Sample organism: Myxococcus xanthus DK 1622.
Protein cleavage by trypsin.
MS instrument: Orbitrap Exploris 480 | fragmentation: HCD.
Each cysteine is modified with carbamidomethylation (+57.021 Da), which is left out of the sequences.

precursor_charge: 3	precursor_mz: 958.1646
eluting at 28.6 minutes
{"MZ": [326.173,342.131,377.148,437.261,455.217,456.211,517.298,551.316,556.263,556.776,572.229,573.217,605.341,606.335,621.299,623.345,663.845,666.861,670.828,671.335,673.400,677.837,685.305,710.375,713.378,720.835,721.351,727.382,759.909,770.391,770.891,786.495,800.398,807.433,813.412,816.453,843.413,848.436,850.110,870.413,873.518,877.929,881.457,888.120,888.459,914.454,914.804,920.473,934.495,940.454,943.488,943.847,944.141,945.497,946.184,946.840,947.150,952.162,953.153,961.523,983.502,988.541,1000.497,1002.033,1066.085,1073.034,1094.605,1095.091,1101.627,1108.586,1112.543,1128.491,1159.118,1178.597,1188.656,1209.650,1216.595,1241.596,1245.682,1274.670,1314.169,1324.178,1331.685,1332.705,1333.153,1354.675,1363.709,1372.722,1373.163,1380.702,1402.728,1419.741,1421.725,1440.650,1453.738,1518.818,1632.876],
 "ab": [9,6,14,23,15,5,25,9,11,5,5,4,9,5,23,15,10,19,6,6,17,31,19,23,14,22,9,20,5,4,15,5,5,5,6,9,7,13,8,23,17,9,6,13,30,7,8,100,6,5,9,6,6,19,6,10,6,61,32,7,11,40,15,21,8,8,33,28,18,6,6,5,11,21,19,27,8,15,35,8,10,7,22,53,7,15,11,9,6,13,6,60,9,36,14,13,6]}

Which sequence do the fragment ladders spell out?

The neutral mass of the precursor (m/z 958.1646, 3+) is 2871.472 Da.

Beginning at water plus a proton (19.018), read the y ions from the C-terminus:
y 517.298: +498.280 = residues left unassigned
y 673.400: +156.102 = R
y 786.495: +113.095 = L/I
y 873.518: +87.023 = S
y 988.541: +115.023 = D
y 1101.627: +113.086 = L/I
y 1188.656: +87.029 = S
y 1245.682: +57.026 = G
y 1332.705: +87.023 = S
y 1419.741: +87.036 = S
y 1518.818: +99.077 = V
MH+ exceeds the last y ion by 1353.66, corresponding to residues left unassigned

Reading the b ions from the N-terminus, with a proton (1.007) as the start:
b 326.173: +325.166 = residues left unassigned
b 455.217: +129.044 = E
b 556.263: +101.046 = T
b 685.305: +129.042 = E
b 870.413: +185.108 = a gap that fits G + K (order open)
b 983.502: +113.089 = L/I
b 1112.543: +129.041 = E
b 1241.596: +129.053 = E
b 1354.675: +113.079 = L/I
b 1453.738: +99.063 = V

Sequence with mass gaps: [325.166]ETE[185.108]LEELVSSGSLDSLR[498.280]. Read L as L or I.

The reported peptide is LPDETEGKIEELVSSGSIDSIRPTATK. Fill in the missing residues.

LPD weighs 325.164, for the gap of 325.166.
GK weighs 185.116, for the gap of 185.108.
PTATK weighs 498.280, for the gap of 498.280.
Whole peptide: calculated 2871.471 Da, measured 2871.472.

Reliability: confident
Peak assignments:
326.173: b3
342.131: internal PDE
437.261: y8^2
455.217: b4
517.298: y5
551.316: y10^2
556.263: b5
556.776: b10^2
621.299: b11^2
623.345: y12^2
666.861: y13^2
673.400: y6
677.837: b12^2
685.305: b6
710.375: y14^2
727.382: b13^2
759.909: y15^2
770.891: b14^2
786.495: y7
807.433: y16-18^2
816.453: y16^2
870.413: b8
873.518: y8
877.929: b17-17^2
888.120: y25^3
888.459: y25^3 iso1
920.473: y26^3
945.497: y18^2
952.162: precursor-18^3
983.502: b9
988.541: y9
1000.497: b19^2
1002.033: y19^2
1066.085: y20^2
1094.605: y21^2
1101.627: y10
1112.543: b10
1159.118: y22^2
1178.597: b22^2
1188.656: y11
1209.650: y23^2
1241.596: b11
1245.682: y12
1331.685: y25^2
1332.705: y13
1354.675: b12
1363.709: b26^2
1402.728: y14-17
1419.741: y14
1453.738: b13
1518.818: y15